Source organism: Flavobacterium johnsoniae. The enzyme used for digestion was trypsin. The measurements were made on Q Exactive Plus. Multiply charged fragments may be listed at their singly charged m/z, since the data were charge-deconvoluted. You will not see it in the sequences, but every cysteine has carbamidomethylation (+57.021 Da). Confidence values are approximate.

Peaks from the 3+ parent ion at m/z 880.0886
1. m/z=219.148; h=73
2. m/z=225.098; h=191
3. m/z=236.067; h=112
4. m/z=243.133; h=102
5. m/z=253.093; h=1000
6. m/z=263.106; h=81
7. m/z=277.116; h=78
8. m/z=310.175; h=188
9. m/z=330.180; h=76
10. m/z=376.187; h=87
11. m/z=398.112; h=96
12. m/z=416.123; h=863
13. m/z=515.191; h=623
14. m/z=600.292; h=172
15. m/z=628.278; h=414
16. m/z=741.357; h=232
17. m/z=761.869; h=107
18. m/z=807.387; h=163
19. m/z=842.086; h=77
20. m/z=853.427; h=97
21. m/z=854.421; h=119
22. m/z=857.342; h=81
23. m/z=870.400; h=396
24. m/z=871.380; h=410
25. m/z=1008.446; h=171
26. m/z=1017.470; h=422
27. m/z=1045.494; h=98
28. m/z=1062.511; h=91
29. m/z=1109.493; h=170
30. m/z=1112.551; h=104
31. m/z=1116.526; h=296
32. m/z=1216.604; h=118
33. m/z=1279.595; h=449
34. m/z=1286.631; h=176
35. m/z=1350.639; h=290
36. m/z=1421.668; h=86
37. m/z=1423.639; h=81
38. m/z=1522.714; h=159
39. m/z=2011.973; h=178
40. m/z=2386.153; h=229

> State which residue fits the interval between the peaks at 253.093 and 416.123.
Observed 163.030, residue mass 163.030, matched to methionine (M) with dioxidation.

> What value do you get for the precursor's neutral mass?
Multiplying (m/z − 1.00728) by 3 gives a neutral mass of 2637.244 Da.

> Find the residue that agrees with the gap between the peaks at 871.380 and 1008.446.
Observed difference: 137.066. Matching residue: histidine (H). Residue mass: 137.059.

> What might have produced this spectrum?
DHM[Dioxidation]VLLEFVTAAGITHGM[Oxidation]DELYK
Estimated probability: 90%

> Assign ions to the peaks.
225.10 (a2) | 243.13 (internal-LE) | 253.09 (b2) | 263.11 (internal-M[Dioxidation]V) | 277.12 (internal-EF) | 310.18 (y2) | 376.19 (internal-M[Dioxidation]VL) | 398.11 (b3-18) | 416.12 (b3) | 515.19 (b4) | 600.29 (b10-18^2) | 628.28 (b5) | 741.36 (b6) | 761.87 (y14^2) | 807.39 (y7-64) | 870.40 (b7) | 871.38 (y7) | 1008.45 (y8) | 1017.47 (b8) | 1045.49 (y9-64) | 1109.49 (y9) | 1116.53 (b9) | 1279.60 (y11) | 1286.63 (y12-64) | 1350.64 (y12) | 1421.67 (y13) | 1522.71 (y14) | 2386.15 (y21)

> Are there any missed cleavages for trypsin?
It has none.